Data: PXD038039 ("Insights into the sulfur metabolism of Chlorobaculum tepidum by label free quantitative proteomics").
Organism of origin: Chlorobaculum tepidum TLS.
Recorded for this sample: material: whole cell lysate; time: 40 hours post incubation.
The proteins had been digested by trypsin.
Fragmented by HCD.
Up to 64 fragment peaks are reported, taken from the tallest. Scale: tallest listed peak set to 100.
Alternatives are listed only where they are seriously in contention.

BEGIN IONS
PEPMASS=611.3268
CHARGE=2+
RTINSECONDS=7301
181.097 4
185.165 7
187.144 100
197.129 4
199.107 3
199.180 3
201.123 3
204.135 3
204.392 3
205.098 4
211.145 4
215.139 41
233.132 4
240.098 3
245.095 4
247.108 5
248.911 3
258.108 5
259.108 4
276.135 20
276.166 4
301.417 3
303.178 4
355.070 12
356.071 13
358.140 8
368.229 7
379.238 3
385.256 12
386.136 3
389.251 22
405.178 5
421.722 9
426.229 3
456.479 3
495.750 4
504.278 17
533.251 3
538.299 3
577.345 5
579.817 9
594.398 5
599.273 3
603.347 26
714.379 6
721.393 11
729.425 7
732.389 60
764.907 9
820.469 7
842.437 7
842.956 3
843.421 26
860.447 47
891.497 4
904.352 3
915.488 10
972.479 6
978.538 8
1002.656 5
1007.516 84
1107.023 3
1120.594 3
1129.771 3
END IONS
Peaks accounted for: 276.166 y2 +TR; 389.251 y3 +L; 504.278 y4 +D; 603.347 y5 +V; 732.389 y6 +E; 860.447 y7 +Q; 1007.516 y8 +F; 1120.594 y9 +L; 215.139 b2 +TL; 714.379 y6-H2O; 842.437 y7-H2O; 843.421 y7-NH3; 421.722 y7-H2O(2+); 495.750 y8-NH3(2+); 197.129 b2-H2O; 187.144 a2; 240.098 internal QE-H2O; 258.108 internal QE; 276.135 internal FQ; 405.178 internal FQE
Putative IDs:
#1 TLFQEVDLTR (99%)
Matched intensity: 68%
Bonds covered: 8 of 9
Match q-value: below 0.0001
Taxon: Chlorobaculum tepidum
Order not fixed by the main ion series: T9-R10